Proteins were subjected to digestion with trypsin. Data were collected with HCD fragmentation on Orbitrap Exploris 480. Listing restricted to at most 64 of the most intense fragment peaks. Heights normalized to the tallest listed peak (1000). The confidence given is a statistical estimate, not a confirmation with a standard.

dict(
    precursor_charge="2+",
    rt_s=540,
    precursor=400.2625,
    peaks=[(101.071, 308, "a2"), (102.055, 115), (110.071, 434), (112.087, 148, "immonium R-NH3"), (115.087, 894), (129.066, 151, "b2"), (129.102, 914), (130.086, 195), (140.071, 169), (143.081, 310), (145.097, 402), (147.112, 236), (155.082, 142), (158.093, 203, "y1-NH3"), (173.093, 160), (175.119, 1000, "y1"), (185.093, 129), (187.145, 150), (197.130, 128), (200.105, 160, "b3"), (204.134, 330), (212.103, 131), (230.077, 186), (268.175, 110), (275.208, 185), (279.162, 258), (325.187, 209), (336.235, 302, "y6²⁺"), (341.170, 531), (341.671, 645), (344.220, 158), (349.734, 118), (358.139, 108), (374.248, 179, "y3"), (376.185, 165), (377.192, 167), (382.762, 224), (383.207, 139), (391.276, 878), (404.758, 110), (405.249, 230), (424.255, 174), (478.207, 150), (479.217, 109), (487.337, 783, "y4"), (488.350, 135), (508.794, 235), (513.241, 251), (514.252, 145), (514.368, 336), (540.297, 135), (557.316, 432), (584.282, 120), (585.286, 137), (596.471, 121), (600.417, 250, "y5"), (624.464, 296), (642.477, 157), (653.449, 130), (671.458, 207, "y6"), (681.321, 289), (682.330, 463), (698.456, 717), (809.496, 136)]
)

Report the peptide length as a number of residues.
Peptide length = 8 residues.

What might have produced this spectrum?
GAAIIKAR (confidence 99%)

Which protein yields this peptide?
Malate dehydrogenase (mdh, B2UKY5), residues 227 to 234.

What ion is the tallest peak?
m/z 175.119 is due to y1, that is, the last residue (R), charge 1+.